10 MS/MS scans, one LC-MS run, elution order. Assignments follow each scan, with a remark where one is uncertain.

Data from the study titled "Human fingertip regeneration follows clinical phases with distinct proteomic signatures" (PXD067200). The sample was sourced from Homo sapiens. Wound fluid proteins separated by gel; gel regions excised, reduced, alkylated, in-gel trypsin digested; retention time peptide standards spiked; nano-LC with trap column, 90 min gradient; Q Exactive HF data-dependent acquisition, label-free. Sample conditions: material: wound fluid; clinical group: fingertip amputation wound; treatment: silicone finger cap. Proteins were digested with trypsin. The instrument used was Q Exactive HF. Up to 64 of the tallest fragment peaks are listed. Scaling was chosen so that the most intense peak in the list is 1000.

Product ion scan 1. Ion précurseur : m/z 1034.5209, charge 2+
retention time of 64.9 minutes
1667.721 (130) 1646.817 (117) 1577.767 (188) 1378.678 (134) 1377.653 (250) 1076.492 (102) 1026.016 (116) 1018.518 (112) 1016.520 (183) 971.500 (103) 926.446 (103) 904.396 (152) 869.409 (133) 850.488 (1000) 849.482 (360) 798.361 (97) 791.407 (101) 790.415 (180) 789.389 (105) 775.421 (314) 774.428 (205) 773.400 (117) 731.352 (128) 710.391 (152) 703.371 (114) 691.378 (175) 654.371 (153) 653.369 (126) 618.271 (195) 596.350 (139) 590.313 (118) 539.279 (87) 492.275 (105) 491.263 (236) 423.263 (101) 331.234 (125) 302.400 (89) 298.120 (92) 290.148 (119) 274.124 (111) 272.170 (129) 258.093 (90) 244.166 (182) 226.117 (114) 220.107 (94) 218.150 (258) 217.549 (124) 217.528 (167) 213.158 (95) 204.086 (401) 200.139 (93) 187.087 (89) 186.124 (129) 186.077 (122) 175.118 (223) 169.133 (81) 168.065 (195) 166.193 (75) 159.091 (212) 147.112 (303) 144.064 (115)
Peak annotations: 147.11 is y1 +K; 218.15 is y2 +A; 331.23 is y3 +L; 491.26 is y4 +C[Carbamidomethyl]; 691.38 is y6 +TV; 539.28 is y9^2 +RDD; 618.27 is b5; 731.35 is b6 +L; 1377.65 is b11; 1577.77 is b13 +TV; 789.39 is b13^2; 869.41 is b14^2 +C[Carbamidomethyl]; 200.14 is y2-H2O; 904.40 is y8-NH3; 1026.02 is precursor-NH3^2
Top candidate: SETK[Carbamidomethyl]DLLFRDDTVC[Carbamidomethyl]LAK (outside chance, 35%); alternatively [Carbamidomethyl]-SETKDLLFRDDTVC[Carbamidomethyl]LAK (outside chance, 15%); alternatively SE[Carbamidomethyl]TKDLLFRDDTVC[Carbamidomethyl]LAK (outside chance, 10%); alternatively SETKD[Carbamidomethyl]LLFRDDTVC[Carbamidomethyl]LAK (outside chance, 10%); alternatively none of these (outside chance, 30%)
Too few site-determining ions to place the modification firmly.
Neutral mass: 2067.027 Da

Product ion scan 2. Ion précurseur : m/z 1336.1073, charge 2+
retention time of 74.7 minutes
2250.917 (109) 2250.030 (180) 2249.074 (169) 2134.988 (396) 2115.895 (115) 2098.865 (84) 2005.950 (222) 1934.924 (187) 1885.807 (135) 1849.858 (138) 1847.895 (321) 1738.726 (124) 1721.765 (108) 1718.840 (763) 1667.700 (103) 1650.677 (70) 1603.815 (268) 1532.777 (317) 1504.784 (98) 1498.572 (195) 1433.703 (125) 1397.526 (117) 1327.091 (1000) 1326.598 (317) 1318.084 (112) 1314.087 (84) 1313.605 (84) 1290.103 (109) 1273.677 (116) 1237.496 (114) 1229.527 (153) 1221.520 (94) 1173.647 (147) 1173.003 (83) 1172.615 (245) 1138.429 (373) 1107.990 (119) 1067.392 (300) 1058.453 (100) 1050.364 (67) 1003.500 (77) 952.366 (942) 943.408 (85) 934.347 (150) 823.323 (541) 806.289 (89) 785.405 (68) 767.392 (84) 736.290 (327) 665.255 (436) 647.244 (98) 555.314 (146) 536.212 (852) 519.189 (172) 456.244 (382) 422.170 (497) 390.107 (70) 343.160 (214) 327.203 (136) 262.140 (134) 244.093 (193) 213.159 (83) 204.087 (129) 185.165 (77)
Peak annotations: 262.14 is y2 +DK; 422.17 is y3 +C[Carbamidomethyl]; 536.21 is y4 +N; 665.26 is y5 +E; 736.29 is y6 +A; 823.32 is y7 +S; 952.37 is y8 +E; 1067.39 is y9 +D; 1138.43 is y10 +A; 1237.50 is y11 +V; 1397.53 is y12 +C[Carbamidomethyl]; 1498.57 is y13 +T; 213.16 is b2 +LV; 327.20 is b3 +N; 456.24 is b4 +E; 555.31 is b5 +V; 785.41 is b7 +TE; 1003.50 is b9 +FA; 1173.65 is b10 +K[Trimethyl]; 519.19 is y4-NH3; 647.24 is y5-H2O; 806.29 is y7-NH3; 934.35 is y8-H2O; 1050.36 is y9-NH3; 1221.52 is y21-NH3^2; 185.17 is a2; 244.09 is internal NE; 343.16 is internal VNE; 390.11 is internal NC[Carbamidomethyl]D
Top candidate: LVNEVTEFAK[Trimethyl]TC[Carbamidomethyl]VADESAENC[Carbamidomethyl]DK (probable, 90%)
Modified residues: trimethylation on K10, carbamidomethylation on C12 and carbamidomethylation on C21
Formula: C111H179N29O43S2
Protein: Albumin (ALB, P02768)
Neutral mass: 2670.200 Da

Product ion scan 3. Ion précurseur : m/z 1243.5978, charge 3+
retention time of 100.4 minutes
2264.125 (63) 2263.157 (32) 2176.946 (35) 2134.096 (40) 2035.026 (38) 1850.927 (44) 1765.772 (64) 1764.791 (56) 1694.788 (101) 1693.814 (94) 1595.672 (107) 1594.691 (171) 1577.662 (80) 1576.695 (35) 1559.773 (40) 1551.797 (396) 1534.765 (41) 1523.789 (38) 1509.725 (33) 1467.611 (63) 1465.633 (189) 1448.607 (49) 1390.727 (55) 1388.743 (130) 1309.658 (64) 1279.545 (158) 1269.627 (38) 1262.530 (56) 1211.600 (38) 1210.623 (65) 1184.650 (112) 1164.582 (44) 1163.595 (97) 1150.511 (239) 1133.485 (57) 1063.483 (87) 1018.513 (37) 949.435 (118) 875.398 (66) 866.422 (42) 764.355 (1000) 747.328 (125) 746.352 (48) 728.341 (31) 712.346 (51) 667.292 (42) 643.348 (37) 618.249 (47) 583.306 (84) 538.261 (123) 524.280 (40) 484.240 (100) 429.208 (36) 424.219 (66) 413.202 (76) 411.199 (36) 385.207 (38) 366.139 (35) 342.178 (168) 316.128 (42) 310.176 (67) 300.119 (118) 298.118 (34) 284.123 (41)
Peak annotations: 310.18 is y2 +YK; 424.22 is y3 +N; 538.26 is y4 +N; 667.29 is y5 +E; 764.36 is y6 +P; 949.44 is y8 +GQ; 1063.48 is y9 +N; 1150.51 is y10 +S; 1279.55 is y11 +E; 1465.63 is y12 +W; 1594.69 is y13 +E; 1764.79 is y15 +AV; 2176.95 is y19; 342.18 is b3 +NQV; 429.21 is b4 +S; 643.35 is b6 +LT; 1018.51 is b18^2; 2264.13 is b20 +VE; 746.35 is y6-H2O; 747.33 is y6-NH3; 875.40 is y7-NH3; 1133.49 is y10-NH3; 1262.53 is y11-NH3; 1448.61 is y12-NH3; 1576.70 is y13-H2O; 1577.66 is y13-NH3; 411.20 is b4-H2O; 524.28 is b5-H2O; 298.12 is internal EW-H2O; 300.12 is internal PSD; 316.13 is internal EW; 413.20 is internal PSDI; 484.24 is internal PSDIA; 583.31 is internal PSDIAV; 618.25 is internal PENNY
Top candidate: NQVSLTC[Carbamidomethyl]LVK[Trimethyl]GFYPSDIAVEWESNGQPENNYK (favoured, 80%); alternatively none of these (outside chance, 20%)
Neutral mass: 3727.772 Da

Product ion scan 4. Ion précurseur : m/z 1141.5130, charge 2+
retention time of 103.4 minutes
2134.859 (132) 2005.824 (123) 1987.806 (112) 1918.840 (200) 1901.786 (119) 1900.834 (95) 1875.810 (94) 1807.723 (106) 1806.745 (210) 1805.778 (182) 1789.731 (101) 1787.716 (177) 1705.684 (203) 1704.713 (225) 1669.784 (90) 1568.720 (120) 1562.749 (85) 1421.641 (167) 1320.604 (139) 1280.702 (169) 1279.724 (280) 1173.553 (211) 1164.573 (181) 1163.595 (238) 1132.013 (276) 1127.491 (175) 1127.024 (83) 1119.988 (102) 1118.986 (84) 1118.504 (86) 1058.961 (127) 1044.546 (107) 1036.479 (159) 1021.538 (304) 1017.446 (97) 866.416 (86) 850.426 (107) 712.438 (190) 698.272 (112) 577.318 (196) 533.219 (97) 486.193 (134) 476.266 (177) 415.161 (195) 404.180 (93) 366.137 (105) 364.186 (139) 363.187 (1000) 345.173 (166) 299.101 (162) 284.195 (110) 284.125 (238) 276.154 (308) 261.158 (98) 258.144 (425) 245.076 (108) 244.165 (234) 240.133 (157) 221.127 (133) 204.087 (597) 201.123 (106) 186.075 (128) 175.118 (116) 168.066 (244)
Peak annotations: 276.15 is y2 +EK; 363.19 is y3 +S; 476.27 is y4 +L; 577.32 is y5 +T; 850.43 is y7 +IC[Carbamidomethyl]; 1036.48 is y9 +AD; 1173.55 is y10 +H; 1320.60 is y11 +F; 1568.72 is y13 +FT; 1669.78 is y14 +T; 299.10 is b2 +E[Cation:Na]F; 1705.68 is b14; 1806.75 is b15 +T; 258.14 is y2-H2O; 345.17 is y3-H2O; 1789.73 is b15-NH3; 1901.79 is b16-H2O
Top candidate: EFNAETFTFHADIC[Carbamidomethyl]TLSEK and a sodium ion in place of a proton (+21.982 Da), position not fixed by the fragments (probable, 90%)
Protein: Albumin (ALB, P02768)
Neutral mass: 2281.011 Da

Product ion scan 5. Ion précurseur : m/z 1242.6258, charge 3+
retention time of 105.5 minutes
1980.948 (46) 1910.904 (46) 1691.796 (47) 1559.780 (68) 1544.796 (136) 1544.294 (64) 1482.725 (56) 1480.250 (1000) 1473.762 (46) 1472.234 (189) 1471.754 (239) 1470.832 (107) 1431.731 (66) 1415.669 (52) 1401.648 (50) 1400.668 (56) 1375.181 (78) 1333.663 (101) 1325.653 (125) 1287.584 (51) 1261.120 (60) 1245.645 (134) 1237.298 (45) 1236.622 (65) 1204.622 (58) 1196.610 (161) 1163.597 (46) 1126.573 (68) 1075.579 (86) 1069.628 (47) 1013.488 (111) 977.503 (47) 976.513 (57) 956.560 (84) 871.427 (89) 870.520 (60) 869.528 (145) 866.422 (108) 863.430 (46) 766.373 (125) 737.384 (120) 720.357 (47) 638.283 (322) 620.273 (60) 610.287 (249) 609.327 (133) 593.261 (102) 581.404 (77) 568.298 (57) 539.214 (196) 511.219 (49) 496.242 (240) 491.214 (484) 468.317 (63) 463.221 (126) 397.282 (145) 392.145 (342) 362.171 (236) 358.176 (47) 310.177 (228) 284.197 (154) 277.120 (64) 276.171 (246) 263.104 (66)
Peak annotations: 310.18 is y2 +YK; 496.24 is y4 +GE; 609.33 is y5 +L; 737.38 is y6 +Q; 866.42 is y7 +E; 1013.49 is y8 +F; 1126.57 is y9 +L; 1415.67 is y11 +C[Carbamidomethyl]E; 1544.80 is y25^2; 362.17 is b3 +VFD; 491.21 is b4 +E; 638.28 is b5 +F; 766.37 is b6 +K; 863.43 is b7 +P; 976.51 is b8 +L; 1075.58 is b9 +V; 1204.62 is b10 +E; 1333.66 is b11 +E; 720.36 is y6-NH3; 1471.75 is y24-H2O^2; 1472.23 is y24-NH3^2; 620.27 is b5-H2O; 463.22 is a4; 610.29 is a5; 1236.62 is precursor-H2O^3; 263.10 is internal FD; 276.17 is internal FK; 277.12 is internal EF; 392.15 is internal FDE; 539.21 is internal FDEF; 568.30 is internal PLVEE
Top candidate: VFDEFKPLVEEPQNLIK[Trimethyl]QNC[Carbamidomethyl]ELFEQLGEYK (favoured, 75%); alternatively none of these (outside chance, 25%)
Neutral mass: 3724.856 Da

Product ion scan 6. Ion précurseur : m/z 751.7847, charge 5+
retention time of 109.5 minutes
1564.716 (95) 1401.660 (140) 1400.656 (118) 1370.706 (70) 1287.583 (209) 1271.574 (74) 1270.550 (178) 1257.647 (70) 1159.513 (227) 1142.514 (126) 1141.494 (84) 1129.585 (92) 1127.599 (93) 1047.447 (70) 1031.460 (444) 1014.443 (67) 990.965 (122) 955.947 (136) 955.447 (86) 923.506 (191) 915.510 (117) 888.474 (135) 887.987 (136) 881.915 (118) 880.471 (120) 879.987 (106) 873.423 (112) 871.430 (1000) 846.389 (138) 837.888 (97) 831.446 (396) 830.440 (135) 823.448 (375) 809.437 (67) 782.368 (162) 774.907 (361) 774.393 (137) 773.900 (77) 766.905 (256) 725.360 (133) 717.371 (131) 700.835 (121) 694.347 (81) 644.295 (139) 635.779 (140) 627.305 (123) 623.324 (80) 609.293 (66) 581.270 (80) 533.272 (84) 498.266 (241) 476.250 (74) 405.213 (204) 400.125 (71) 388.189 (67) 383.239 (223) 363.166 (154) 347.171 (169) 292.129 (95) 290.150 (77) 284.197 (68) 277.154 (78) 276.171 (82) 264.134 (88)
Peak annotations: 383.24 is y3 +HVK; 498.27 is y4 +D; 627.31 is y5 +E; 871.43 is y7 +PF; 1031.46 is y8 +C[Carbamidomethyl]; 1159.51 is y9 +Q; 1287.58 is y10 +Q; 644.30 is y10^2; 1400.66 is y11 +L; 700.84 is y11^2; 782.37 is y12^2 +Y; 846.39 is y13^2 +Q; 881.92 is y14^2 +A; 955.45 is y15^2 +F; 990.97 is y16^2 +A; 276.17 is b2 +FK; 725.36 is b12^2; 774.91 is b13^2 +V; 831.45 is b14^2 +L; 887.99 is b15^2 +I; 923.51 is b16^2 +A; 823.45 is b21^3; 609.29 is y5-H2O; 1014.44 is y8-NH3; 1141.49 is y9-H2O; 1270.55 is y10-NH3; 635.78 is y10-NH3^2; 837.89 is y13-NH3^2; 264.13 is internal QY-CO; 277.15 is internal YL; 284.20 is internal ALV; 290.15 is internal AFA; 292.13 is internal QY; 347.17 is internal FAQ; 363.17 is internal AQY; 405.21 is internal QYL; 476.25 is internal AQYL; 533.27 is internal QYLQ; 955.95 is y15^2+i; 1401.66 is y11+i
Top candidate: FKDLGEENFK[Carbamidomethyl]ALVLIAFAQYLQQC[Carbamidomethyl]PFEDHVK (outside chance, 30%); alternatively FKD[Carbamidomethyl]LGEENFKALVLIAFAQYLQQC[Carbamidomethyl]PFEDHVK (outside chance, 10%); alternatively FKDLGE[Carbamidomethyl]ENFKALVLIAFAQYLQQC[Carbamidomethyl]PFEDHVK (outside chance, 10%); alternatively FKDLGEE[Carbamidomethyl]NFKALVLIAFAQYLQQC[Carbamidomethyl]PFEDHVK (outside chance, 10%); alternatively none of these (uncertain, 40%)
Too few site-determining ions to place the modification firmly.
Neutral mass: 3753.887 Da

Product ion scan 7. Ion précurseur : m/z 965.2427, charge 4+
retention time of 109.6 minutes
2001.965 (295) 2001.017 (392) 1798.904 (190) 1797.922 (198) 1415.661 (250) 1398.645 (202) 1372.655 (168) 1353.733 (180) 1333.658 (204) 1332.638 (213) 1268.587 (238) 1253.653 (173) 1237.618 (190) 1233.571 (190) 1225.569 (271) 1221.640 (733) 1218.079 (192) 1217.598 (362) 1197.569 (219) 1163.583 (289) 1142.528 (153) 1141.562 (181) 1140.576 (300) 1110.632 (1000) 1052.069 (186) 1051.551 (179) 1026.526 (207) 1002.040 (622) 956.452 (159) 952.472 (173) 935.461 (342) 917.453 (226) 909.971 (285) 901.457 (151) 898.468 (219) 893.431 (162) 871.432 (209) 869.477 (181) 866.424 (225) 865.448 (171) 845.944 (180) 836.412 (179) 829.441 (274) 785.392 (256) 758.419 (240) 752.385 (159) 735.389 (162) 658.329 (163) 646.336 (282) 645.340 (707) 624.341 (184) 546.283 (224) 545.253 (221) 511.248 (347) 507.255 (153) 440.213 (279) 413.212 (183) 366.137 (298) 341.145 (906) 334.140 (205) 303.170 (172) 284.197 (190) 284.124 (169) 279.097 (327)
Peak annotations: 645.34 is y5; 758.42 is y6 +I; 1110.63 is y10; 624.34 is y11^2 +H; 845.94 is y15^2; 909.97 is y16^2 +Q; 1002.04 is y18^2 +AI; 1221.64 is y22^2; 901.46 is y16-NH3^2; 917.45 is b10-NH3; 284.20 is internal VAI; 334.14 is internal FDA; 341.15 is internal PDQ; 440.21 is internal PDQV; 511.25 is internal PDQVA
Top candidate: FGSTRGAGTVFDAFPDQVAIQLNDTHPALAIPELMR with an M+2 precursor (uncertain, 60%); alternatively none of these (uncertain, 40%)
Neutral mass: 3856.942 Da (M+2 peak)

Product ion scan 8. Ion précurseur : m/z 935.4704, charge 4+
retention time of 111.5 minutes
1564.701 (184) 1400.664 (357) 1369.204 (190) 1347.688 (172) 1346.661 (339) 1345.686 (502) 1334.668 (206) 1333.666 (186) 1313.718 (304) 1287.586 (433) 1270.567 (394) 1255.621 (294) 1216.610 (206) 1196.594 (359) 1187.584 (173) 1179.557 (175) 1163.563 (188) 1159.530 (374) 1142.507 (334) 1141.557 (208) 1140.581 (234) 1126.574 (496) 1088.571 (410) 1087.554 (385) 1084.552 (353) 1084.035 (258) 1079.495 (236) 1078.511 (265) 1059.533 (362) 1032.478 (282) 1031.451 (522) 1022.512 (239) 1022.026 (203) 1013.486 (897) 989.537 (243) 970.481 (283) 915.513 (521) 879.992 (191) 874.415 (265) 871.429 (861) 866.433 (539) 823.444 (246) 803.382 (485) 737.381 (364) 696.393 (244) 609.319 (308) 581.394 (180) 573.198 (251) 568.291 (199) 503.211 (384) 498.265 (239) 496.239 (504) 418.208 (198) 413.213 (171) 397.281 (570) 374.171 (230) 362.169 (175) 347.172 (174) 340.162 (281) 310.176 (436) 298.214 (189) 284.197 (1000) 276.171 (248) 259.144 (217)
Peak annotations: 871.43 is y7; 1031.45 is y8 +C[Carbamidomethyl]; 1159.53 is y9 +Q; 1287.59 is y10 +Q; 1400.66 is y11 +L; 276.17 is b2 +FK; 1088.57 is b19^2; 1142.51 is y9-NH3; 1270.57 is y10-NH3; 259.14 is b2-NH3; 374.17 is b3-NH3; 1345.69 is b23-H2O^2; 298.21 is internal LIA; 397.28 is internal VLIA
Top candidate: FKDLGEEH[Oxidation]FKGLVLIAFSQYLQQC[Carbamidomethyl]PFDEHVK (outside chance, 30%); alternatively none of these (favoured, 70%)
Neutral mass: 3737.852 Da

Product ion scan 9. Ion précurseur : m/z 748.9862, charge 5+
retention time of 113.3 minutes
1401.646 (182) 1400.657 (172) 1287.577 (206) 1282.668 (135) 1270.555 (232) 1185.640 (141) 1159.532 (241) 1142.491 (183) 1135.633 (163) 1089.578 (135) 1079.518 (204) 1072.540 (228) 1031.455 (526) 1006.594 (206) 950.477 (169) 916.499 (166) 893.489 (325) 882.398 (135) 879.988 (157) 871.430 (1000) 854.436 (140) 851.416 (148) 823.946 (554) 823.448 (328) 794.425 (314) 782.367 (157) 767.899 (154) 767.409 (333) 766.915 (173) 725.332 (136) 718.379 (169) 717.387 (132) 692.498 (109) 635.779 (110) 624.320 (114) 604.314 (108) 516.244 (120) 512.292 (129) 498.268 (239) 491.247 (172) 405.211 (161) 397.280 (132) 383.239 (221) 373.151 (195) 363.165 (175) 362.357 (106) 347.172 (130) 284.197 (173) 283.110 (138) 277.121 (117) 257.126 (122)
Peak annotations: 383.24 is y3 +HVK; 498.27 is y4 +D; 871.43 is y7 +PFE; 1031.46 is y8 +C[Carbamidomethyl]; 516.24 is y8^2; 1159.53 is y9 +Q; 1287.58 is y10 +Q; 1400.66 is y11 +L; 782.37 is y12^2 +Y; 604.31 is b5; 718.38 is b12^2; 767.90 is b13^2 +V; 916.50 is b16^2 +LIA; 1089.58 is b19^2 +FAQ; 1142.49 is y9-NH3; 1270.56 is y10-NH3; 635.78 is y10-NH3^2; 1282.67 is b22-H2O^2; 257.13 is internal QQ; 284.20 is internal ALV; 347.17 is internal FAQ; 363.17 is internal AQY; 397.28 is internal ALVL; 405.21 is internal QYL
Top candidate: FK[Carbamyl]DLGEENFKALVLIAFAQYLQQC[Carbamidomethyl]PFEDHVK (outside chance, 20%); alternatively [Carbamyl]-FKDLGEENFKALVLIAFAQYLQQC[Carbamidomethyl]PFEDHVK (outside chance, 15%); alternatively none of these (favoured, 65%)
Too few site-determining ions to place the modification firmly.
Neutral mass: 3739.895 Da

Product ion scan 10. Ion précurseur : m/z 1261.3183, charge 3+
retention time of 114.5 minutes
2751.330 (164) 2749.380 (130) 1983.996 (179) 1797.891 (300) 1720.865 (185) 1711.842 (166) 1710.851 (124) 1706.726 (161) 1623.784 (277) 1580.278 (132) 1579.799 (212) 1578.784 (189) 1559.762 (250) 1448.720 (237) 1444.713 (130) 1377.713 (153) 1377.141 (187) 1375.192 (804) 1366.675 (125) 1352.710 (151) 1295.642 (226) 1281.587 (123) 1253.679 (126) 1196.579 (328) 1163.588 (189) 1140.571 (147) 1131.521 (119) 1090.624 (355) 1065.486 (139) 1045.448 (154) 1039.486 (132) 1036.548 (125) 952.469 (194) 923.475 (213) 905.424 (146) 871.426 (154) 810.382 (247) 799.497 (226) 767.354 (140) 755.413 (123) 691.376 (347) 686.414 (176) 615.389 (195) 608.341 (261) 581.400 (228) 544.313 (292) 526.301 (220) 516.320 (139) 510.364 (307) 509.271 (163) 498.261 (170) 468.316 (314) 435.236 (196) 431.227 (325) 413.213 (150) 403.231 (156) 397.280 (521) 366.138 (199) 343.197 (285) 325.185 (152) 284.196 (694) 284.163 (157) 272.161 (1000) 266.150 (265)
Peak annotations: 435.24 is y3 +YPR; 810.38 is y6 +NNF; 923.48 is y7 +L; 1036.55 is y8 +L; 1196.58 is y9 +C[Carbamidomethyl]; 1295.64 is y10 +V; 1710.85 is y15; 1797.89 is y16 +S; 2749.38 is y24; 1375.19 is y24^2; 1448.72 is y25^2 +F; 1578.78 is y27^2 +FI; 272.16 is b3 +TVA; 343.20 is b4 +A; 1377.71 is y11-NH3; 1366.68 is y24-NH3^2; 1711.84 is y30-NH3^2; 325.19 is b4-H2O; 509.27 is b6-H2O; 608.34 is b7-H2O; 755.41 is b8-H2O; 266.15 is internal PSV-H2O; 284.16 is internal PSV; 431.23 is internal PSVF; 544.31 is internal PSVFI; 691.38 is internal PSVFIF
Top candidate: TVAAPSVFIFPPSDEQLK[Carbamidomethyl]SGTASVVC[Carbamidomethyl]LLNNFYPR (outside chance, 25%); alternatively TVAAPSVFIFPPSDE[Carbamidomethyl]QLKSGTASVVC[Carbamidomethyl]LLNNFYPR (outside chance, 5%); alternatively TVAAPSVFIFPPSD[Carbamidomethyl]EQLKSGTASVVC[Carbamidomethyl]LLNNFYPR (outside chance, 5%); alternatively none of these (favoured, 65%)
Too few site-determining ions to place the modification firmly.
Neutral mass: 3780.933 Da